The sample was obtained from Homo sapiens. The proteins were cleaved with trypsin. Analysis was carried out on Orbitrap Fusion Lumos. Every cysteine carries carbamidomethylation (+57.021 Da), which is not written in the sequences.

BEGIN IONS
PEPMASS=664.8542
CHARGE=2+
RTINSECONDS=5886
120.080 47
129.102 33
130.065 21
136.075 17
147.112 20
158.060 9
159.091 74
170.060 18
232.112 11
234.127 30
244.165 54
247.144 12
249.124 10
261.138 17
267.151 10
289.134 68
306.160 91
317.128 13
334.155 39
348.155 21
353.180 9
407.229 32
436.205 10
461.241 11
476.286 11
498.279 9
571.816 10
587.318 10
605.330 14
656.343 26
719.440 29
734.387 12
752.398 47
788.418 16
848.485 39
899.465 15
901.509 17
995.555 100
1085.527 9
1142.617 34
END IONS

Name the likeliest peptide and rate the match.
WFFEALKYPK
Conf.: 0.99

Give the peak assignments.
y1 147.112
y2 244.165
y3 407.229
y6 719.440
y7 848.485
y8 995.555
y8++ 498.279
y9 1142.617
y9++ 571.816
b2 334.155
b8 1085.527
y1-H2O 129.102
a2 306.160
prec-NH3++ 656.343
int FEA 348.155
int FEAL 461.241
int ALKY 476.286
immonium F 120.080
immonium Y 136.075
immonium W 159.091

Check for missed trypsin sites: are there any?
1 missed, following K7.